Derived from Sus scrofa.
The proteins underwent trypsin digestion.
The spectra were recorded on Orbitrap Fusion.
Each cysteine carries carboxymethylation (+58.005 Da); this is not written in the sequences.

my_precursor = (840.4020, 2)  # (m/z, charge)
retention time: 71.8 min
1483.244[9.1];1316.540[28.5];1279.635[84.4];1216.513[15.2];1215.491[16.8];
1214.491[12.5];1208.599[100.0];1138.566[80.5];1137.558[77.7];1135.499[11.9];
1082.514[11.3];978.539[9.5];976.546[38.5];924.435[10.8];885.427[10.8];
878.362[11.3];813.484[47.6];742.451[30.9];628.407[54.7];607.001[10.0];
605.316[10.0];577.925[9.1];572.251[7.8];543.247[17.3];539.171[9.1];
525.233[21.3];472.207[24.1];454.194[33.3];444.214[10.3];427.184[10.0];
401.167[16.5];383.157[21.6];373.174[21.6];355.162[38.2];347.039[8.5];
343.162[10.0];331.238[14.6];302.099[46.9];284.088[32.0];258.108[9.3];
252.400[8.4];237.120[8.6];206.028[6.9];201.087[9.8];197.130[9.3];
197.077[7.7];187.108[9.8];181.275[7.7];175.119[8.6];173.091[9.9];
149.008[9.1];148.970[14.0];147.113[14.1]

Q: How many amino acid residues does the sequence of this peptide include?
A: Length: 16 residues.

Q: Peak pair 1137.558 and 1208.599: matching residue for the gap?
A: The distance between the peaks is 71.041, which fits the residue mass of alanine (A), 71.037.

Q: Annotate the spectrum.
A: 147.113 y1, 284.088 b3-H2O, 302.099 b3, 331.238 y3, 343.162 int GDVA, 373.174 a4, 383.157 b4-H2O, 401.167 b4, 454.194 b5-H2O, 472.207 b5, 525.233 b6-H2O, 543.247 b6, 628.407 y6, 742.451 y7, 813.484 y8, 976.546 y9, 1137.558 y10, 1138.566 y10 isotope, 1208.599 y11, 1279.635 y12

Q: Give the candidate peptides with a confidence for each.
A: EGDVAACYANPSLALK - very strong

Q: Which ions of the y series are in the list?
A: y1, y3, y6, y7, y8, y9, y10, y11 and y12.

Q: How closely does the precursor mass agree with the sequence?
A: The mass error is +1.3 ppm, as the calculated m/z is 840.4009.